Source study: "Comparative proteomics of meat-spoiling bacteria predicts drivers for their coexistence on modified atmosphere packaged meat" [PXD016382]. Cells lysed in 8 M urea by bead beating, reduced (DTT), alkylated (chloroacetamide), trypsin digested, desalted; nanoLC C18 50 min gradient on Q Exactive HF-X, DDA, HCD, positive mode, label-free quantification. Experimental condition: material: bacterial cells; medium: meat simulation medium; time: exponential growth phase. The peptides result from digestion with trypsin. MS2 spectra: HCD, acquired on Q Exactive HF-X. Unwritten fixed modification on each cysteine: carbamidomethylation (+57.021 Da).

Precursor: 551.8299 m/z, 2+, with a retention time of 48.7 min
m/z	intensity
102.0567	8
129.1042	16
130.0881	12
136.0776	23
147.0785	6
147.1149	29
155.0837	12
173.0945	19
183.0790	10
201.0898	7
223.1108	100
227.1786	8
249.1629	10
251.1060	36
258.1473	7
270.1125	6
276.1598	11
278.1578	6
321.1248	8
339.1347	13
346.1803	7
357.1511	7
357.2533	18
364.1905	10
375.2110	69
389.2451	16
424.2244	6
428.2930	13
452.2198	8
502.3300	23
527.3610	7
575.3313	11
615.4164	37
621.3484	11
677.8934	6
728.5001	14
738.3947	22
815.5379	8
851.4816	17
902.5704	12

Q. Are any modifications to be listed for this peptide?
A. Negative.

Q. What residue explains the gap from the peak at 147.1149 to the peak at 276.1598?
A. Subtraction gives 129.0449, which matches the residue mass of glutamate (E) (129.0426).

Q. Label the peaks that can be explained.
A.
| m/z | ion |
|---|---|
| 147.11 | y1 |
| 276.16 | y2 |
| 389.25 | y3 |
| 502.33 | y4 |
| 615.42 | y5 |
| 728.50 | y6 |
| 815.54 | y7 |
| 902.57 | y8 |
| 201.09 | b2 |
| 129.10 | y1-H2O |
| 130.09 | y1-NH3 |
| 258.15 | y2-H2O |
| 183.08 | b2-H2O |
| 270.11 | b3-H2O |
| 102.06 | a1 |
| 173.09 | a2 |

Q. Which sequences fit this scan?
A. EASSIILLEK
Estimated confidence: high
Not ruled out: n/a
Looks chimeric with: SYLYSIPMK (2+, m/z 551.29): b2 251.11, y2 278.16, b3 364.19, y3 375.21, y5 575.33, y6 738.39, y7 851.48